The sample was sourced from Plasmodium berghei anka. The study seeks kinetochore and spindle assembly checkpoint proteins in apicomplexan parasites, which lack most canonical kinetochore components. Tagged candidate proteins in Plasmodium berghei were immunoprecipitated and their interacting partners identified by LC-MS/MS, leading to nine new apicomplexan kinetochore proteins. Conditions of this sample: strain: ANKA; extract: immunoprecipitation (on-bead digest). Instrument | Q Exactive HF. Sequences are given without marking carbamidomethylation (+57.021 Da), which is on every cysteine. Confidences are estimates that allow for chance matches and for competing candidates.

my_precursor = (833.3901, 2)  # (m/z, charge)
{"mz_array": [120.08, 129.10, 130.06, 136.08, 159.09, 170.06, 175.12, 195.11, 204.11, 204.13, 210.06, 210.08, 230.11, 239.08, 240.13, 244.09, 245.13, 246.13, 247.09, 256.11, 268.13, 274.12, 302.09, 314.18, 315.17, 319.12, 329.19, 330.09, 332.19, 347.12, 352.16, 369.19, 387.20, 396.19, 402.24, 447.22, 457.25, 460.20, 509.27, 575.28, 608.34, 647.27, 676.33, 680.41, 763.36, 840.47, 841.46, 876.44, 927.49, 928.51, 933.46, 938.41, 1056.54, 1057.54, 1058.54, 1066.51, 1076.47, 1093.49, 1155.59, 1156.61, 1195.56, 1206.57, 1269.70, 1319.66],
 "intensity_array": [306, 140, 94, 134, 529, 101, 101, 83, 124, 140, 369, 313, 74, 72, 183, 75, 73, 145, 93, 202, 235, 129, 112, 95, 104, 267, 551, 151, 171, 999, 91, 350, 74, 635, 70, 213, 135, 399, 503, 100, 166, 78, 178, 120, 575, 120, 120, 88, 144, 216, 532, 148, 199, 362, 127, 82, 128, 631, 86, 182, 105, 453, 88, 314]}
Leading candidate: WCILCGISTQDQGK, near certain, 99%
PTMs: only the fixed ones; Chemical formula: C70H112N20O23S2; Precursor mass error: +0.4 ppm; Precursor neutral mass: 1664.766 Da
Annotation:
| m/z | ion |
|---|---|
| 347.12 | b2 |
| 1093.49 | y10 |
| 763.36 | y7 |
| 933.46 | y9 |
| 159.09 | imm(W) |
| 1206.57 | y11 |
| 460.20 | b3 |
| 1319.66 | y12 |
| 319.12 | a2 |
| 447.22 | y4 |
| 676.33 | y6 |
| 332.19 | y3 |
| 246.13 | int CI-CO |
| 129.10 | y1-H2O |
| 204.13 | y2 |
| 274.12 | int CI |
| 1076.47 | y10-NH3 |
| 315.17 | y3-NH3 |
| 575.28 | y5 |
| 314.18 | y3-H2O |
| 876.44 | y8 |
| 244.09 | int QD |
| 230.11 | int TQ |
| 387.20 | int CIL |